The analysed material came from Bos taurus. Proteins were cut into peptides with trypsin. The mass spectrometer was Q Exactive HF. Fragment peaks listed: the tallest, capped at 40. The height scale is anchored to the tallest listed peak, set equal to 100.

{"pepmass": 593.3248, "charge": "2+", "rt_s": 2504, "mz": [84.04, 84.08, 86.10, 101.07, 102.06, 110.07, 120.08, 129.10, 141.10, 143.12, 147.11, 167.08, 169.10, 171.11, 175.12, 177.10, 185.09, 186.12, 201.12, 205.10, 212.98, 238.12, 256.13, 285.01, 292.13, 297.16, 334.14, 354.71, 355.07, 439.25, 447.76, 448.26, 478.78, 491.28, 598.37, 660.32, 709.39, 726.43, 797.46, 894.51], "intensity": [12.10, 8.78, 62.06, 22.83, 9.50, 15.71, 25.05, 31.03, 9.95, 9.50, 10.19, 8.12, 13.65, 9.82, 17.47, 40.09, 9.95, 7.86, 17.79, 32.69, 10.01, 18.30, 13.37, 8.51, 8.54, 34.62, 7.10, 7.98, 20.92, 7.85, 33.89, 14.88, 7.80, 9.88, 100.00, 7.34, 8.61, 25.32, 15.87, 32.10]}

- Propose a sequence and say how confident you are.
  GFSPAQPLNVR
Confidence in the match: 99%
Alternatives: none in contention

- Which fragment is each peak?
  * 84.04 = Q-NH3 immonium
* 86.10 = L/I immonium
* 101.07 = Q immonium
* 120.08 = F immonium
* 141.10 = internal PA-CO
* 167.08 = internal SP-H2O
* 169.10 = internal PA
* 175.12 = y1+
* 177.10 = a2+
* 185.09 = internal SP
* 205.10 = b2+
* 238.12 = internal SPA-H2O
* 256.13 = internal SPA
* 292.13 = b3+
* 297.16 = internal PAQ
* 439.25 = y8-NH3++
* 447.76 = y8++
* 491.28 = y9++
* 598.37 = y5+
* 709.39 = y6-NH3+
* 726.43 = y6+
* 797.46 = y7+
* 894.51 = y8+

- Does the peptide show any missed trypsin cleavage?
  No site was missed.

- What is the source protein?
  Nucleoporin 160 (NUP160, F1MZR0), residues 656 to 666.